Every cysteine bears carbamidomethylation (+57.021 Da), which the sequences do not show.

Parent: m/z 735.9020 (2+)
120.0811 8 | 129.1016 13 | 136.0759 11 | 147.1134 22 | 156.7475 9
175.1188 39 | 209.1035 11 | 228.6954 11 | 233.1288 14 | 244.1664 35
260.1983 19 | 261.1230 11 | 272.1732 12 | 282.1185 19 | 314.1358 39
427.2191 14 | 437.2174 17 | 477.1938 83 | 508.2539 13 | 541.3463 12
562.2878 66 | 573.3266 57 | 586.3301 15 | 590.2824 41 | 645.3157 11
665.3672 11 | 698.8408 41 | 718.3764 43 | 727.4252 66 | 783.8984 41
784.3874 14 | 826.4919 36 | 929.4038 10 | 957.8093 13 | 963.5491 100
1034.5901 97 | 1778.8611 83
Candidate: DALHAHVWPGLVR
Est. probability: 0.99
Could also be: none
Cleavages seen: 7 of 12; Source protein: Uncharacterized protein LOC113501381 (LOC113501381, A0A7E5WCE1)
Fragment ions: 175.1188 (y1), 437.2174 (b4), 508.2539 (b5), 541.3463 (y5), 586.3301 (y10(2+)), 645.3157 (b6), 727.4252 (y6), 826.4919 (y7), 963.5491 (y8), 1034.5901 (y9)

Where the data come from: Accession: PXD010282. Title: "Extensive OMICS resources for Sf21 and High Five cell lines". Species in the dataset: Spodoptera frugiperda and Trichoplusia ni. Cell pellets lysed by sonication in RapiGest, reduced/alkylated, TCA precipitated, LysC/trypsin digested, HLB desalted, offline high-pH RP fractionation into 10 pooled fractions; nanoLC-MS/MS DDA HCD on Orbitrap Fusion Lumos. Recorded for this sample: strain: High Five; material: cells; extract: tryptic peptides, high pH reversed-phase prefractionated; method: MaxQuant Andromeda peak list, HCD FTMS. Peptides were generated by digestion with trypsin. Fragment m/z values are singly charged equivalents where a charge could be assigned, and as recorded otherwise.